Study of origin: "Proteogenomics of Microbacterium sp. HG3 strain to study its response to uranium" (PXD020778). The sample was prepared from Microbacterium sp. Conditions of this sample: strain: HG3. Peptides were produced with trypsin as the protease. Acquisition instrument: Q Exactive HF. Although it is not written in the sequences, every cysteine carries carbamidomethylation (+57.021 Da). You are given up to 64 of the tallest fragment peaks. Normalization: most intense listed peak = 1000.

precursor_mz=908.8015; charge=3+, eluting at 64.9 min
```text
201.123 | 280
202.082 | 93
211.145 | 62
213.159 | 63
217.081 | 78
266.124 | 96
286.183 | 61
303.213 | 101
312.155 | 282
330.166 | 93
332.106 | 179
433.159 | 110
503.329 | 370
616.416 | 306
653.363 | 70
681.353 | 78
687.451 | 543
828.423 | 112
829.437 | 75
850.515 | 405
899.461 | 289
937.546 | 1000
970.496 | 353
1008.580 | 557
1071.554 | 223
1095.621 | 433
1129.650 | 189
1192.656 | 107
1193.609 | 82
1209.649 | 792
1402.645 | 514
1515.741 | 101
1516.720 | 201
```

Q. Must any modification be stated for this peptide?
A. Modifications to report: none.

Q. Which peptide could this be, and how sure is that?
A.
  ISELTHFAATSEDINSASYALTVKR (confidence 0.99)

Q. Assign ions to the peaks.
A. b2 201.123 | internal NS 202.082 | internal SE 217.081 | y2-NH3 286.183 | y2 303.213 | b3-H2O 312.155 | b3 330.166 | internal SED 332.106 | internal TSED 433.159 | y4 503.329 | y5 616.416 | y12-NH3 2+ 653.363 | b6 681.353 | y6 687.451 | b7 828.423 | y7 850.515 | b8 899.461 | y8 937.546 | b9 970.496 | y9 1008.580 | b10 1071.554 | y10 1095.621 | y11 1209.649 | b13 1402.645 | b14 1515.741